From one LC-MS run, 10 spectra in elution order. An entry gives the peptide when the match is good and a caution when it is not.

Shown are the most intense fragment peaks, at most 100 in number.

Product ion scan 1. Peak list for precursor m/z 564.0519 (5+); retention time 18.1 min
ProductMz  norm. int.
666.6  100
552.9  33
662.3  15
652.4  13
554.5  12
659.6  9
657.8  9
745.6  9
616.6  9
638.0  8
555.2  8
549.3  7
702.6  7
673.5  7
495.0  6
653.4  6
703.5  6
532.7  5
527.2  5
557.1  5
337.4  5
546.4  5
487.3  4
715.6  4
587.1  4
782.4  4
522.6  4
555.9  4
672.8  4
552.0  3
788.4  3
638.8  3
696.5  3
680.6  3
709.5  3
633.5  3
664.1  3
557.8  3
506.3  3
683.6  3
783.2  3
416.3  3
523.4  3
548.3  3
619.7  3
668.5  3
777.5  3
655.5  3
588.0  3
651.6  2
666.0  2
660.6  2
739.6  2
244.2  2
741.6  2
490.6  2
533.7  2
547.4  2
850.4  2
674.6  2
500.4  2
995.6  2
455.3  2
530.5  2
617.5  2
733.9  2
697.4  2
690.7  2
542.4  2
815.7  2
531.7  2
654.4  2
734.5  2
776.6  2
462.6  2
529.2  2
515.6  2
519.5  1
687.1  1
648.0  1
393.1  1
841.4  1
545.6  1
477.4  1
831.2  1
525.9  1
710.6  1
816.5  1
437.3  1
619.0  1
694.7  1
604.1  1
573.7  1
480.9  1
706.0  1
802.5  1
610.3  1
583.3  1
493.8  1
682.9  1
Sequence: unknown

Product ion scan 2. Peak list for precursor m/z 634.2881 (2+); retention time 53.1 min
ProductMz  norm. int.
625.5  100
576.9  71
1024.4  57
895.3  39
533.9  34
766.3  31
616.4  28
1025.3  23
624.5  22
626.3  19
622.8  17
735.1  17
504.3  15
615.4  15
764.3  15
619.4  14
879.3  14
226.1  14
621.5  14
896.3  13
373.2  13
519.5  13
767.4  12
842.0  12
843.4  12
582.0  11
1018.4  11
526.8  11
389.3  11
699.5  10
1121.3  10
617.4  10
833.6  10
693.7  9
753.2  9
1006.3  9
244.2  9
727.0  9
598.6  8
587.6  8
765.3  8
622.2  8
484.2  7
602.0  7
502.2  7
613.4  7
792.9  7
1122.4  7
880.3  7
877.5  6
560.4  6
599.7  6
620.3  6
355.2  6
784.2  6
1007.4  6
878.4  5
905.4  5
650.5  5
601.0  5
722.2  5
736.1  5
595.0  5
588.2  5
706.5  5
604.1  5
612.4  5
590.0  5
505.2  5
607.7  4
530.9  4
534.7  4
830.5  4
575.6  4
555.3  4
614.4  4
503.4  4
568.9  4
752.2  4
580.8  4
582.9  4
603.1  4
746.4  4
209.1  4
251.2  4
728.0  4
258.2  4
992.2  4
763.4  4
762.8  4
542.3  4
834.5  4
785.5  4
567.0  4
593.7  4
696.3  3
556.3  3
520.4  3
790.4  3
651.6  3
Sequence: unknown

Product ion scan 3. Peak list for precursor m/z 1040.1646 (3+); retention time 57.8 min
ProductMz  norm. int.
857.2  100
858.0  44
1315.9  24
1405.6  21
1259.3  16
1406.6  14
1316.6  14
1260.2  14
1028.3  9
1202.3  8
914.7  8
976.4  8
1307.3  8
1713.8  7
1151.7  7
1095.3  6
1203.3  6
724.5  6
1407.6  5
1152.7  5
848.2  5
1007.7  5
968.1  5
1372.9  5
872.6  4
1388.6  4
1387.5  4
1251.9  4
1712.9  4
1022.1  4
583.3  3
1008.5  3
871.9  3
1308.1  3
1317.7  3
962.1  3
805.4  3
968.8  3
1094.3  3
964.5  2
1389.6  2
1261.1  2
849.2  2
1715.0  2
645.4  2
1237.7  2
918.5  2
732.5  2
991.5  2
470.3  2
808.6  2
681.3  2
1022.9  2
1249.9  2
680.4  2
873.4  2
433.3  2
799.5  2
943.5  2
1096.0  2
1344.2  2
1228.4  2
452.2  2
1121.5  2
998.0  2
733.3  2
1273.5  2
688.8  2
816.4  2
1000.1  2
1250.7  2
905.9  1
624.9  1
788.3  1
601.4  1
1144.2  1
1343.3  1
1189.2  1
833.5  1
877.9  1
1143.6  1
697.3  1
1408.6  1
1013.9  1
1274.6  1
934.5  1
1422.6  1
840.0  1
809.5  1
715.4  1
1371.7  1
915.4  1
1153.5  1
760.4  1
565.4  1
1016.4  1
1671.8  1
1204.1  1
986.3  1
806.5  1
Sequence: SEGTILNTN[+0.9840]SSSVDPPAAQKEGTTSPDSAQK [likely] or SEGTILN[+0.9840]TNSSSVDPPAAQKEGTTSPDSAQK [long shot]
Fragment annotation (top candidate): b_5-18 at 470.3, b_6-18 at 583.3, y_6 at 645.4, y_7 at 732.5, y_16(2+) at 808.6, y_17(2+) at 857.2, y_18(2+) at 914.7, y_10 at 991.5, y_20(2+) at 1007.7, y_24(2+) at 1202.3, b_25(2+) at 1237.7, y_25(2+) at 1259.3, y_26(2+) at 1315.9, y_27(2+) at 1372.9, b_14-18 at 1388.6, y_17 at 1712.9

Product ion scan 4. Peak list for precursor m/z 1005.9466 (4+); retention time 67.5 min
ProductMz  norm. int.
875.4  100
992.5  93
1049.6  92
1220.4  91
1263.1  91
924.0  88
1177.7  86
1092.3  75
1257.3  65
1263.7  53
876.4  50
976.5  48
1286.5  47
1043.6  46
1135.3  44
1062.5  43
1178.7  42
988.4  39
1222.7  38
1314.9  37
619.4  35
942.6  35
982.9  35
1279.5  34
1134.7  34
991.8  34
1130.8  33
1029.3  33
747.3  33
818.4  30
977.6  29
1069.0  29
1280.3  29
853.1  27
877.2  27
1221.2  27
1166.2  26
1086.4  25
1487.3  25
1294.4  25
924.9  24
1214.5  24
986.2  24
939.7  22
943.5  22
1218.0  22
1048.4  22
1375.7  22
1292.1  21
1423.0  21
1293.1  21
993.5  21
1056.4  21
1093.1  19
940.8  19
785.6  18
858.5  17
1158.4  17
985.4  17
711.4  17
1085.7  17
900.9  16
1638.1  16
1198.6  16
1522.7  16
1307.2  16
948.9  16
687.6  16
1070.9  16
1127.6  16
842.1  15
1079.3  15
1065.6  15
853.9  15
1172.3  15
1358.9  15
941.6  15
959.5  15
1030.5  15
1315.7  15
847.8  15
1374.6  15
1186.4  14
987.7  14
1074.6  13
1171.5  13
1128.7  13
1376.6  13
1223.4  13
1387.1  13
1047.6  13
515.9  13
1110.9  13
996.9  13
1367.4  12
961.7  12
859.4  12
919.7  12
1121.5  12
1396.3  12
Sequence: DEGKNENLEESKQSEEPADEANIASEEATGAQEQQSK at M+1 [likely] or DEGKNENLEESKQSEEPADEAN[+0.9840]IASEEATGAQEQQSK [long shot]
Fragment annotation (top candidate): y_5 at 619.4, b_12(2+) at 687.6, y_6 at 747.3, y_7 at 818.4, y_8-17 at 858.5, y_8-17 iso1 at 859.4, y_8 at 875.4, y_8 iso1 at 876.4, b_16(2+) at 924.0, y_9-17 at 959.5, y_9 at 976.5, y_9 iso1 at 977.6, y_10 at 1047.6, b_19(2+) at 1065.6, b_32(3+) at 1134.7, b_33(3+) at 1177.7, b_34(3+) at 1220.4, b_22(2+) at 1222.7, b_35(3+) at 1263.1, b_23(2+) at 1279.5, b_24(2+) at 1314.9, b_26(2+) or y_27-18(2+) at 1423.0, b_27(2+) or y_28-18(2+) at 1487.3, b_28(2+) at 1522.7

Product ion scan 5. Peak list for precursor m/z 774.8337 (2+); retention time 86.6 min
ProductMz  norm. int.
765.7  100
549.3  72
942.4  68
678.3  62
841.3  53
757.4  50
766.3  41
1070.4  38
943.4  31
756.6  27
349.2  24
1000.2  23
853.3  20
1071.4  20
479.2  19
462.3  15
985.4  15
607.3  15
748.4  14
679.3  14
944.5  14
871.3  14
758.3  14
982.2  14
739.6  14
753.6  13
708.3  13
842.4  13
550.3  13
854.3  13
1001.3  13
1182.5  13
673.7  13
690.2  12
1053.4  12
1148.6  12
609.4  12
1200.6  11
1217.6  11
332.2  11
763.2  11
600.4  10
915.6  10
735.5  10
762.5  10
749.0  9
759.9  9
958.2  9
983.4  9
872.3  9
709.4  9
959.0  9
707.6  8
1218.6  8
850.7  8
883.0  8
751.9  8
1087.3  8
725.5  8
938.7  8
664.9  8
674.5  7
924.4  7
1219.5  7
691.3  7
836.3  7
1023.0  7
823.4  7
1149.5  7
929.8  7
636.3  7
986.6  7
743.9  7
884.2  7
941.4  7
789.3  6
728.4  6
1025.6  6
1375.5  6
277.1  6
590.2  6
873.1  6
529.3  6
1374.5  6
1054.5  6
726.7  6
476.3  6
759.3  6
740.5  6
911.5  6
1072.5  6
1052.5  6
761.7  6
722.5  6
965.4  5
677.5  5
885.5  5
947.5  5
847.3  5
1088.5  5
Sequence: SDEFQTYESLC[+71.0371]R [very likely]
Fragment annotation: b_3 or y_2-17 at 332.2, y_2 at 349.2, y_3 at 462.3, b_4 at 479.2, y_4 at 549.3, y_4 iso1 at 550.3, b_5-17 at 590.2, b_5 at 607.3, y_9(2+) at 609.4, y_5 at 678.3, y_5 iso1 at 679.3, b_6-18 at 690.2, b_6 at 708.3, precursor-18(2+) at 765.7, y_6-18 at 823.4, y_6 at 841.3, y_6 iso1 at 842.4, b_7-18 at 853.3, b_7 at 871.3, b_7 iso1 at 872.3, y_7-18 at 924.4, y_7 at 942.4, y_7 iso1 at 943.4, b_8-18 at 982.2, b_8-18 iso1 at 983.4, b_8 at 1000.2, b_8 iso1 at 1001.3, y_8-18 at 1052.5, y_8-17 at 1053.4, y_8-17 iso1 at 1054.5, y_8 at 1070.4, y_8 iso1 at 1071.4, b_9 at 1087.3, b_9 iso1 at 1088.5, b_10-18 at 1182.5, b_10 at 1200.6, y_9 at 1217.6, y_9 iso1 at 1218.6, b_11 at 1374.5, b_11 iso1 at 1375.5

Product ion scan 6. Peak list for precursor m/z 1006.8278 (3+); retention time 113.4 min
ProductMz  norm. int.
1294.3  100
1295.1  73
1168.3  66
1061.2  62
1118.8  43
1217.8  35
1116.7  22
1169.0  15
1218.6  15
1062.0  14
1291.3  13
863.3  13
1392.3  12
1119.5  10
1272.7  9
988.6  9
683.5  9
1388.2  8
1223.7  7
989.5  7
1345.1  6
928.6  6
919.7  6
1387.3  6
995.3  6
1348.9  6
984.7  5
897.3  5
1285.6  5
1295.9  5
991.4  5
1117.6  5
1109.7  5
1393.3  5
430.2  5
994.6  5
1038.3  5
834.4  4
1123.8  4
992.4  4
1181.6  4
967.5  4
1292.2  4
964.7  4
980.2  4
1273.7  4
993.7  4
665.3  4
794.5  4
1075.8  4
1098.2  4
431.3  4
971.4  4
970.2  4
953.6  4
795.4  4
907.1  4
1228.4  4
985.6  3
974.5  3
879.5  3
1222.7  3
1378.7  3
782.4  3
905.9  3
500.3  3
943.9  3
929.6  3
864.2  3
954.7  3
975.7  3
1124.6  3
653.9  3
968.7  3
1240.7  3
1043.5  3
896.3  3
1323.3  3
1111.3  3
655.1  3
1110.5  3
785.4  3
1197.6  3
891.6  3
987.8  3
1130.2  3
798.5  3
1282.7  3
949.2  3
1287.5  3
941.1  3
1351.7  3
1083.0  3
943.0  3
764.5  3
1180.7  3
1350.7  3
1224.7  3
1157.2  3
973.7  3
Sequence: YASDFVVDPWGLETASPNDVHLQSNKK at M+1 [very likely]
Fragment annotation: b_6 at 683.5, b_7 at 782.4, b_8 at 897.3, y_8 at 953.6, b_9 at 994.6, y_19(2+) at 1061.2, y_20(2+) at 1118.8, y_21(2+) at 1168.3, b_10 at 1180.7, y_22(2+) at 1217.8, y_23(2+) at 1291.3, b_12 at 1350.7, b_12 iso1 at 1351.7, y_25(2+) at 1392.3

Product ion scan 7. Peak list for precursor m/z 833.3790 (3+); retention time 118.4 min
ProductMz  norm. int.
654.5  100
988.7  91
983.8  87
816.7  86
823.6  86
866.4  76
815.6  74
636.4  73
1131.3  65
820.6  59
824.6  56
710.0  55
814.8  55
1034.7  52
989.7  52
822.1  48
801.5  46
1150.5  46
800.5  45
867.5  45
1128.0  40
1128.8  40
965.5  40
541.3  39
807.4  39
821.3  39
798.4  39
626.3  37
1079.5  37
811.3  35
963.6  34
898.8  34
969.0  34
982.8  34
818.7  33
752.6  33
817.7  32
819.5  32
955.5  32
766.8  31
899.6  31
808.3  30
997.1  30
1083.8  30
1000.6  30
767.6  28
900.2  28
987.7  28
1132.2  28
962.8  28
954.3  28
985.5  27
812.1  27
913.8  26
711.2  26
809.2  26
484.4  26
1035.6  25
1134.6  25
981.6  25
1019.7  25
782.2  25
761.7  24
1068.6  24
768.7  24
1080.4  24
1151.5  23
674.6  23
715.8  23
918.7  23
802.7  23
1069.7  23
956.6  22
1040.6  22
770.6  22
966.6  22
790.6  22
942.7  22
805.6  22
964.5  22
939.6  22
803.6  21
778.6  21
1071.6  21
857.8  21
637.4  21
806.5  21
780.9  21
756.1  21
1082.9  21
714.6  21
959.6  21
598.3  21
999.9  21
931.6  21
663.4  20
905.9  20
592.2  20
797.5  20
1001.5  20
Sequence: HVFDDKEESFLANVNDFEEGR at M+1 [very likely]
Fragment annotation: b_11(2+) at 674.6, b_12(2+) at 710.0, y_6 at 752.6, b_13(2+) at 766.8, b_14(2+) at 816.7, y_7 at 866.4, y_7 iso1 at 867.5, y_16(2+) at 942.7, y_8 at 965.5, y_8 iso1 at 966.6, y_9 at 1079.5, y_9 iso1 at 1080.4, y_19(2+) at 1131.3, y_10 at 1150.5, y_10 iso1 at 1151.5

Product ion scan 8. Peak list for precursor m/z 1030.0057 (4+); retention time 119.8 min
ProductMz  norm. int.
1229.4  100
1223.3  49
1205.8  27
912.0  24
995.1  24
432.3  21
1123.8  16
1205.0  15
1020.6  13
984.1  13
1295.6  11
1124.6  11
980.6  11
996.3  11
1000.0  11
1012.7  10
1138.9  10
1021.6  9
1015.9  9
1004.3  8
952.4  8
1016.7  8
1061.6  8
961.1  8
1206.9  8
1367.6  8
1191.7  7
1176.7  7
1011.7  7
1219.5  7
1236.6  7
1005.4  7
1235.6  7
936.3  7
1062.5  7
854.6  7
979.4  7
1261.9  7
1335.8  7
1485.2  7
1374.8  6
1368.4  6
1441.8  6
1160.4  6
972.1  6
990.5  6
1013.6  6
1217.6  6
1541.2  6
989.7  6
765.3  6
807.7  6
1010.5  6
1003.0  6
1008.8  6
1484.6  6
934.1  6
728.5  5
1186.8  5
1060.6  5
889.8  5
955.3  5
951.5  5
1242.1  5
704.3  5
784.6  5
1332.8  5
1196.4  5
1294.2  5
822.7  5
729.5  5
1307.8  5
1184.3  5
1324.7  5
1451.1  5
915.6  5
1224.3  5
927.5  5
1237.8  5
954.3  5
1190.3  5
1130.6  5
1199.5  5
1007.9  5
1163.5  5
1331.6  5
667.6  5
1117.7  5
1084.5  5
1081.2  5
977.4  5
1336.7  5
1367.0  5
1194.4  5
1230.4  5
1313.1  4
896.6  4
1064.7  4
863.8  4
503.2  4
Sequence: KLVNEAGYLEVNNDTLQSTRYPNIFSIGDC[+57.0215]NSAPTSK at M+1 [toss-up] or KLVNEAGYLEVNNDTLQSTR[+0.9840]YPNIFSIGDC[+57.0215]NSAPTSK [long shot] or KLVNEAGYLEVNNDTLQSTRYPN[+0.9840]IFSIGDC[+57.0215]NSAPTSK [long shot]
Fragment annotation (top candidate): y_4 at 432.3, y_5 at 503.2, y_7 at 704.3, b_24(3+) at 912.0, y_9 at 979.4, b_18(2+) at 995.1, b_20(2+) at 1123.8, b_21(2+) at 1205.0, b_33-18(3+) or b_33-17(3+) at 1223.3, y_12 at 1236.6, y_12 iso1 at 1237.8

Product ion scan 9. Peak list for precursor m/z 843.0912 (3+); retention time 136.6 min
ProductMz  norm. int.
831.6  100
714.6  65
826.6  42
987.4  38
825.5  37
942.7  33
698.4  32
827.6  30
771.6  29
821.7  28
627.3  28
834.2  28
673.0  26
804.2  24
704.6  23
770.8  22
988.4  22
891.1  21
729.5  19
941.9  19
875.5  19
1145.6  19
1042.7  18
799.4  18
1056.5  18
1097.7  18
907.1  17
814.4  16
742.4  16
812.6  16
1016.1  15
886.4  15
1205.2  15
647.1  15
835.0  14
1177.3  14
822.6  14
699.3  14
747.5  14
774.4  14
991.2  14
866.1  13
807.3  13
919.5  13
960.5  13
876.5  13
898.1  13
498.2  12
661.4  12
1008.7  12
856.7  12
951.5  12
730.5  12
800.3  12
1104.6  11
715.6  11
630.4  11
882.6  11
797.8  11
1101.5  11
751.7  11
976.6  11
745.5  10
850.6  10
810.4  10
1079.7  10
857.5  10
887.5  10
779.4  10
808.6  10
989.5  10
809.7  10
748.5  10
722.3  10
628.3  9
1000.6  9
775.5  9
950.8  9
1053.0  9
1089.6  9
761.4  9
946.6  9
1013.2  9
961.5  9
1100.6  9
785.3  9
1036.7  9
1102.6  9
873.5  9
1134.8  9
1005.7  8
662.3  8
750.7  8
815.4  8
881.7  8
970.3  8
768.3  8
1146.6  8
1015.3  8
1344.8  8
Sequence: LYGAAATVQPLDNLITSTADYC[+71.0371]R [likely]
Fragment annotation: y_4 at 627.3, y_4 iso1 at 628.3, b_7-18 at 630.4, y_5 at 698.4, y_5 iso1 at 699.3, b_14(2+) at 714.6, b_8 at 747.5, y_6 at 799.4, y_6 iso1 at 800.3, b_16(2+) at 821.7, y_14(2+) at 826.6, b_9 at 875.5, b_9 iso1 at 876.5, y_7 at 886.4, y_7 iso1 at 887.5, y_15(2+) at 891.1, y_8 at 987.4, y_8 iso1 at 988.4, y_17(2+) at 991.2, b_20(2+) at 1008.7, y_20(2+) at 1097.7, y_9 at 1100.6, b_22(2+) at 1177.3

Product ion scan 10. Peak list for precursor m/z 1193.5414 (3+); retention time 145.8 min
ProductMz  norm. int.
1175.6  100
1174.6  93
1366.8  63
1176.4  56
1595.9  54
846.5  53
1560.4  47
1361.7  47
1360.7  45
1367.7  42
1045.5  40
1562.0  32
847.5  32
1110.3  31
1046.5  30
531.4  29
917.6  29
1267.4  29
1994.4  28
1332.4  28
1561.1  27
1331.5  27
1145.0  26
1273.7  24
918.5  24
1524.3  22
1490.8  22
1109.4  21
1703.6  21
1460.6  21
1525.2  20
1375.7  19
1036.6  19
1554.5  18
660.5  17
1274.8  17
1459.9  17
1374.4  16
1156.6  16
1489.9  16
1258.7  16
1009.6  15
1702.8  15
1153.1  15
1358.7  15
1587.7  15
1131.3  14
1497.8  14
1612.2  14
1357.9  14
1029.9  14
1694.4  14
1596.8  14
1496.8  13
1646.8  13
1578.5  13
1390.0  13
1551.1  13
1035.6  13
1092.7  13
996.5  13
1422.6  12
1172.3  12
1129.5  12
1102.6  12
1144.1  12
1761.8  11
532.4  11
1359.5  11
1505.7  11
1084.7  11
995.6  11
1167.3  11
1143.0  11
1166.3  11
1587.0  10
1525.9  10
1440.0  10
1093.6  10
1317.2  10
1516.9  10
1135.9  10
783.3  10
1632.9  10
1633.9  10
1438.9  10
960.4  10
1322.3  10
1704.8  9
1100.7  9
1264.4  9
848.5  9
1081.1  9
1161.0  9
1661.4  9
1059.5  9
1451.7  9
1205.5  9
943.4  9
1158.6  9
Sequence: AVSVDDDVDN[+0.9840]SEKEEQQEAESVEQAWEAATLR [likely] or AVSVDDDVDNSEKEEQ[+0.9840]QEAESVEQAWEAATLR [long shot]
Fragment annotation (top candidate): y_5 at 531.4, y_5 iso1 at 532.4, y_6 at 660.5, b_8-18 at 783.3, y_7 at 846.5, y_7 iso1 at 847.5, y_8 at 917.6, b_19-18(2+) or y_27(3+) at 1036.6, y_9 or b_19(2+) at 1045.5, y_19(2+) at 1102.6, b_20(2+) at 1110.3, y_10-18 at 1156.6, y_10 at 1174.6, b_23-18(2+) at 1258.7, b_23(2+) at 1267.4, y_11 at 1273.7, b_24(2+) at 1331.5, y_23(2+) at 1332.4, y_12 at 1360.7, y_12 iso1 at 1361.7, b_25(2+) at 1366.8, b_13 at 1375.7, y_24(2+) at 1390.0, b_26(2+) at 1460.6, y_13 at 1489.9, y_26(2+) at 1496.8, y_27(2+) at 1554.5, b_28(2+) at 1560.4, b_29(2+) at 1595.9, y_28(2+) at 1612.2, y_29(2+) at 1661.4, b_31(2+) at 1702.8, b_16 at 1761.8

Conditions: Species: Magallana gigas. The sample: material: gill mitochondria; extract: phosphoprotein-enriched mitochondrial proteins. Proteins were digested with trypsin. The method of fragmentation was CID. Fragment tolerance: 0.5 m/z.